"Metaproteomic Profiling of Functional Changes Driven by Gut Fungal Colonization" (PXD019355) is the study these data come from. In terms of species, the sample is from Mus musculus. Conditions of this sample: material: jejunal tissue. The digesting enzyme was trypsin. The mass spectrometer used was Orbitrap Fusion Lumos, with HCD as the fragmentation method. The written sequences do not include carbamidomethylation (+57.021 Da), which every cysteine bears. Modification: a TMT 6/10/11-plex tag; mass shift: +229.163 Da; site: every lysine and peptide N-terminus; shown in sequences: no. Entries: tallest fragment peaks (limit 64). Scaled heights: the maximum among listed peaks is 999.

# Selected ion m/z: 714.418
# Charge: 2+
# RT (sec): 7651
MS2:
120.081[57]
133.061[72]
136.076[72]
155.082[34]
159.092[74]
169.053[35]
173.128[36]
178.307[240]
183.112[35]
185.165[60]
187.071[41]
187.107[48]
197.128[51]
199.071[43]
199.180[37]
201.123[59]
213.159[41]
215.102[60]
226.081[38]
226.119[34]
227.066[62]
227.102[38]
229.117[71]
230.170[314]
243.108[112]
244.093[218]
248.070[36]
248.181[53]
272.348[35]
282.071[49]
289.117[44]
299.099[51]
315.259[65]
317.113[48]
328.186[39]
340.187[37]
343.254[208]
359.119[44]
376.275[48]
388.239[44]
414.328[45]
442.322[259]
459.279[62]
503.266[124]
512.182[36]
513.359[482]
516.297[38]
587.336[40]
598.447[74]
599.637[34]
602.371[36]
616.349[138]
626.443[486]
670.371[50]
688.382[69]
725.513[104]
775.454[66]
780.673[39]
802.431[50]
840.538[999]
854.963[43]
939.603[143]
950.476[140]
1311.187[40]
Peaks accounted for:
m/z 133.061: y1 +N
m/z 343.254: b1 +L
m/z 442.322: b2 +V
m/z 513.359: b3 +A
m/z 626.443: b4 +I
m/z 725.513: b5 +V
m/z 840.538: b6 +D
m/z 939.603: b7 +V
m/z 243.108: y2-18
m/z 244.093: y2-17
m/z 359.119: y3-17
m/z 315.259: a1
m/z 414.328: a2
m/z 598.447: a4
m/z 185.165: int. IV-28
m/z 187.107: int. VD-28
m/z 201.123: int. ID-28
m/z 213.159: int. IV
m/z 215.102: int. VD
m/z 229.117: int. ID
m/z 328.186: int. IVD
m/z 230.170: whole tag
Interpretation: LVAIVDVIDQN (0.99)
Bond coverage: 8 of 10